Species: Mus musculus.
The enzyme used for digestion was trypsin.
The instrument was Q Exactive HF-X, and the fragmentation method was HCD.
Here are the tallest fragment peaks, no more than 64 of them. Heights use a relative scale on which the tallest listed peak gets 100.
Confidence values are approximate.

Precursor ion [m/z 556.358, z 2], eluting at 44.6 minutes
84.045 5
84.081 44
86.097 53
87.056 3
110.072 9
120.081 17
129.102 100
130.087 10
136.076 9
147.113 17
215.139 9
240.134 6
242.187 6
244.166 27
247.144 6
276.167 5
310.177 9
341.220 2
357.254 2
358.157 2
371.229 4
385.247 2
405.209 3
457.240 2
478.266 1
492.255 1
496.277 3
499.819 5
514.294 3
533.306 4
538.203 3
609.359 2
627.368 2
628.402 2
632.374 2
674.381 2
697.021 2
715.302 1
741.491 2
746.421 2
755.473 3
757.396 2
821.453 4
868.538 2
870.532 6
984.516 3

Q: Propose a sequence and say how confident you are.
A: IKELGTLIPK
Reliability: 0.99
Other candidates: none

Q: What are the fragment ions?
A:
m/z 84.05: imm E-H2O
m/z 84.08: imm K-NH3
m/z 86.10: imm L/I
m/z 129.10: y1-H2O
m/z 130.09: y1-NH3
m/z 147.11: y1
m/z 242.19: b2
m/z 244.17: y2
m/z 357.25: y3
m/z 371.23: b3
m/z 385.25: internal LGTL
m/z 499.82: y9 2+
m/z 628.40: y6
m/z 741.49: y7
m/z 755.47: b7
m/z 868.54: b8
m/z 870.53: y8